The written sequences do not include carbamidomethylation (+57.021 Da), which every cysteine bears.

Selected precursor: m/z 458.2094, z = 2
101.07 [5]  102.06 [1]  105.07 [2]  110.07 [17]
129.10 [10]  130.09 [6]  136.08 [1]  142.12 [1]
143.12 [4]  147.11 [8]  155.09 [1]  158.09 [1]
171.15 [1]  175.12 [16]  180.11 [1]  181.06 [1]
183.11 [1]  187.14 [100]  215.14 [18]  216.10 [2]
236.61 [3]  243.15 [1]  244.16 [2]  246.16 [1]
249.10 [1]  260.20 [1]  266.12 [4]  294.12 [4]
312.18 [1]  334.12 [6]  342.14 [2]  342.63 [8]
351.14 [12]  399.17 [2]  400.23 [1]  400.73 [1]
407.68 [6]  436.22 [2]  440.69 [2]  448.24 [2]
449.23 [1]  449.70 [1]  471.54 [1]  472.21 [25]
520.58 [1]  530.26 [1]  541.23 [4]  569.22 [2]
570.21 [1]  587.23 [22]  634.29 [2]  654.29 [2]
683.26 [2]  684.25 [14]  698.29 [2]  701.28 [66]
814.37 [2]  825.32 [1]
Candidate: TLNN(deam)CHR 99%
Formula: C35H58N14O13S
Calculated mass: 914.4028 Da
Precursor mass error: +1.5 ppm
Bond coverage: 6 of 6
Protein match: Eosinophil cationic protein (RNASE3, P12724)
Position in protein: 94-100
Species: Homo sapiens
Precursor neutral mass: 914.404 Da
Stretches of unproven order: none
Annotated peaks: 110.07: immonium H, 158.09: y_1-NH3+, 175.12: y_1+, 187.14: a_2+, 215.14: b_2+, 294.12: y_4++, 312.18: y_2+, 342.63: y_5-NH3++, 351.14: y_5++, 399.17: y_6-NH3++, 407.68: y_6++, 449.70: p-NH3++, 472.21: y_3+, 569.22: y_4-H2O+, 570.21: y_4-NH3+, 587.23: y_4+, 684.25: y_5-NH3+, 701.28: y_5+, 814.37: y_6+

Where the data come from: The sample was sourced from Homo sapiens. Recorded for this sample: material: colorectal tissue, microdissected cells (FFPE); clinical group: adenoma. For digestion, trypsin was used. Peptide fragmentation: HCD.